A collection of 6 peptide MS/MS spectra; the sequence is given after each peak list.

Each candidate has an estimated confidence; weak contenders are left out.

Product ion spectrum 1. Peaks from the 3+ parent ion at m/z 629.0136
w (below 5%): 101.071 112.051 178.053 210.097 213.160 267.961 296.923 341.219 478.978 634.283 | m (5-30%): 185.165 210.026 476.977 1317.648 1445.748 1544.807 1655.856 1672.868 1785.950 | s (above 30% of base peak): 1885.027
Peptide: VLQVKTENLQAERNSR [strong, 90%]
Assignments: imm. Q 101.071, a2 185.165, b2 213.160, b3 341.219, y11 1317.648, y12 1445.748, y13 1544.807, y14-NH3 1655.856, y14 1672.868, y15 1785.950, p 1885.027

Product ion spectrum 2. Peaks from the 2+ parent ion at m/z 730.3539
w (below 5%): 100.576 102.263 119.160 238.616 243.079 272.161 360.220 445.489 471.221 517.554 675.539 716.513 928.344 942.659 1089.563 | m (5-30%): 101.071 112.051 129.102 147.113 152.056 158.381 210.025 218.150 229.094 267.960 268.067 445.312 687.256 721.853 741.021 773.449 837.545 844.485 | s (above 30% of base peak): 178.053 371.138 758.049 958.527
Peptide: [Gln->pyro-Glu]-QMQMNAQAEKVAK [very strong, 99%]
Assignments: imm. Q 101.071, y1-H2O 129.102, y1 147.113, y2 218.150, b2 243.079, b3 371.138, y4 445.312, b6 687.256, y7 773.449, y8 844.485, y9 958.527, y10 1089.563

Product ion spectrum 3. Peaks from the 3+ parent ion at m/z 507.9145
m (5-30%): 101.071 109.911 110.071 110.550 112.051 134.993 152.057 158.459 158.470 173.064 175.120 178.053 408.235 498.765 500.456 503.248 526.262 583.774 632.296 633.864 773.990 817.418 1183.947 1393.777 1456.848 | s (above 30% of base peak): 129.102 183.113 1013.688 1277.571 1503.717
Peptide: QVQDSFGKEAQER [very strong, 99%]
Assignments: a1 101.071, y1 175.120, y4 503.248, y9++ 526.262, y10++ 583.774, y5 632.296, y7 817.418, y11-NH3 1277.571

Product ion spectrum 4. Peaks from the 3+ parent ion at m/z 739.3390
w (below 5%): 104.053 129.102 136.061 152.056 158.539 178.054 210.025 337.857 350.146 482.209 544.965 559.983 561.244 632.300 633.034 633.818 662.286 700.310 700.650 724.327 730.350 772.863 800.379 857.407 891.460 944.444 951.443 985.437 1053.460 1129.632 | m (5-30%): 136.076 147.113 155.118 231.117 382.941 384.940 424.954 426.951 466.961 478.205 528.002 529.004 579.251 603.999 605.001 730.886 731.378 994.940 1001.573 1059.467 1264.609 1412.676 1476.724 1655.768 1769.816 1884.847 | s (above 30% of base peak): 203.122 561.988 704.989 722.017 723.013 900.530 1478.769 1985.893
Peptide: VMTDNGWFAARPSGTEDAYK [strong, 90%]
Assignments: imm. M 104.053, y1-H2O 129.102, imm. Y 136.076, y1 147.113, a2 203.122, b2 231.117, b5 561.244, y13 1412.676, y15 1655.768, y16 1769.816, y17 1884.847, y18 1985.893

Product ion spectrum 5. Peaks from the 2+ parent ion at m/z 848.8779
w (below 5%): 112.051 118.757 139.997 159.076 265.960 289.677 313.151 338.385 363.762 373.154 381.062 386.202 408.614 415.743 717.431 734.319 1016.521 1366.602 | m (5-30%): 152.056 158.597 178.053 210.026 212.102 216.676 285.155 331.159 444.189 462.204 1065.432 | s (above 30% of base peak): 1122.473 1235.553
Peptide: ASATMIGDDETNWGTK [strong, 90%]
Assignments: b2 159.076, b3-H2O 212.102, b4-H2O 313.151, b4 331.159, b5-H2O 444.189, b5 462.204, y13++ 734.319, y9 1065.432, y10 1122.473, y11 1235.553, y12 1366.602

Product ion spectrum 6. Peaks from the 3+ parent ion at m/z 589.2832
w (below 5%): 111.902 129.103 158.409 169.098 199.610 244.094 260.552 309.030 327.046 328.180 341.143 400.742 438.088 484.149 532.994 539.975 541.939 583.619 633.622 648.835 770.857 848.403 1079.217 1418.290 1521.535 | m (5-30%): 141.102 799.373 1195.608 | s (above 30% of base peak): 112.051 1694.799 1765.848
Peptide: APGDETPEKADHGGISGK [strong, 90%]
Assignments: y1-H2O 129.103, a2 141.102, b2 169.098, y7++ 328.180, b4 341.143, y13++ 648.835, y15++ 770.857, y16++ 799.373, y12 1195.608, y17 1694.799

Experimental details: Source species: Escherichia coli. Enzyme used for proteolysis: trypsin. These spectra were measured on Q Exactive Plus. Note that fragments of known charge are reported as if singly charged.